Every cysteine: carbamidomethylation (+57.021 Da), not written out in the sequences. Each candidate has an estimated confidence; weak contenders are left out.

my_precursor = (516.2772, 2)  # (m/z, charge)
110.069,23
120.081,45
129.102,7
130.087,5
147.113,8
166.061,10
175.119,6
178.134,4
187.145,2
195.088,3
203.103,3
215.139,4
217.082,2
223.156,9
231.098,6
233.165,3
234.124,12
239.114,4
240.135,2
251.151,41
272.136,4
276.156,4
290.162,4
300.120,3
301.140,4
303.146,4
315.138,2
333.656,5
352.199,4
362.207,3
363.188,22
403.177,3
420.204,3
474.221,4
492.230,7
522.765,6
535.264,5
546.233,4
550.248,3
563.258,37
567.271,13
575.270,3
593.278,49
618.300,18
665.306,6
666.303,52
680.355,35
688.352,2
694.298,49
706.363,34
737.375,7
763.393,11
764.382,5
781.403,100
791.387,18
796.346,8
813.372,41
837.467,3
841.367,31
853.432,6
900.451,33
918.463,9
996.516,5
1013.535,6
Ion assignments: y1+ +R 175.12; y3+ +MN 420.20; y4+ +F 567.27; y5+ +L 680.36; y6+ +T 781.40; y7+ +H 918.46; b2+ +LH 251.15; b3+ +T 352.20; y2-NH3+ 272.14; y3-NH3+ 403.18; y4-NH3+ 550.25; y6-H2O+ 763.39; y6-NH3+ 764.38; y7-H2O+ 900.45; a2+ 223.16; TL-CO internal 187.15; TL internal 215.14; HT internal 239.11; TLF internal 362.21; imm. H 110.07; imm. F 120.08
Peptide: LHTLFMNR (99%)
Modified residues: none | Monoisotopic mass: 1030.5382 Da | Explained intensity: 41% | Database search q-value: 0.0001 | Protein: Electron transport complex, RnfABCDGE type, G subunit (rnfG, A0A0B7GRV7) | Location: 371-378
Looks chimeric with: YRENMFITESEK/3 at m/z 516.25, with y1+ 147.11; y2+ 276.16; y3+ 363.19; y4+ 492.23; b4+ 563.26; y5+ 593.28; b5+ 694.30; y6+ 706.36; b6+ 841.37; y7+ 853.43

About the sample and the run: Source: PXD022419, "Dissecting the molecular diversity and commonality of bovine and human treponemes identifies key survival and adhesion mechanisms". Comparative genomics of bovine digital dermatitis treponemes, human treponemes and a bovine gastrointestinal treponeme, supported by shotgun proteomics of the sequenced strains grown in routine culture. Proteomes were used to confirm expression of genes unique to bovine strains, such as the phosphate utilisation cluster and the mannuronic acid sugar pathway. Sample conditions: organism: Treponema phagedenis; material: cell pellet. Enzyme: trypsin. Measurements were performed with Q Exactive as the instrument.